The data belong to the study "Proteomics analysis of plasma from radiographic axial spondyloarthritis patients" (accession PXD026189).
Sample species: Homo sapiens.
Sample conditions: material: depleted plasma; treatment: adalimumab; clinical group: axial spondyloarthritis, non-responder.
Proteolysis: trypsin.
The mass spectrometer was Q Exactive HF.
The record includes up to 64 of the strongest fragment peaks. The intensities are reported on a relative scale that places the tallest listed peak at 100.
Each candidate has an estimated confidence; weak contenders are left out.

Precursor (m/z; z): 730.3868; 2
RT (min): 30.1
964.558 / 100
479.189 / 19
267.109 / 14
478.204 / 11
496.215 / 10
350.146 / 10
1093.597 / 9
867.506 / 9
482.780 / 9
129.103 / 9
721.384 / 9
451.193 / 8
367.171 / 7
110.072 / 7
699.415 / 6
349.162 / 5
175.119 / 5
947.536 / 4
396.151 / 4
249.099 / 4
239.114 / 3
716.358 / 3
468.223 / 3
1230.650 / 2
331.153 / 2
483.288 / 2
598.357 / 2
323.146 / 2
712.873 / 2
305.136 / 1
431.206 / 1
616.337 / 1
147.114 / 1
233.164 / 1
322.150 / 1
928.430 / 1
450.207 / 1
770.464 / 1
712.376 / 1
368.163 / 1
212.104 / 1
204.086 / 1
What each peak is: y9 at 964.558; b4-NH3 at 479.189; internal HQ(deam) at 267.109; b4-H2O at 478.204; b4 at 496.215; b3-NH3 at 350.146; y10 at 1093.597; y8 at 867.506; y9^2+ at 482.780; parent-H2O^2+ at 721.384; b3 at 367.171; H immonium at 110.072; y6 at 699.415; b3-H2O at 349.162; y1 at 175.119; y9-NH3 at 947.536; internal TH at 239.114; a4 at 468.223; y11 at 1230.650; b2-H2O at 212.104
Candidates:
1. QTHQ(deam)PPAPNSLIR, near certain
Calculated monoisotopic mass: 1458.7579 Da
Mass error: +0.8 ppm
Backbone bonds with an ion: 6 of 12
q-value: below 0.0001
Protein match: Complement C1q subcomponent subunit C (C1QC, P02747)
Observed mass: 1458.759 Da
Order taken from the database: Q1-T2, P6-A7, P8-I12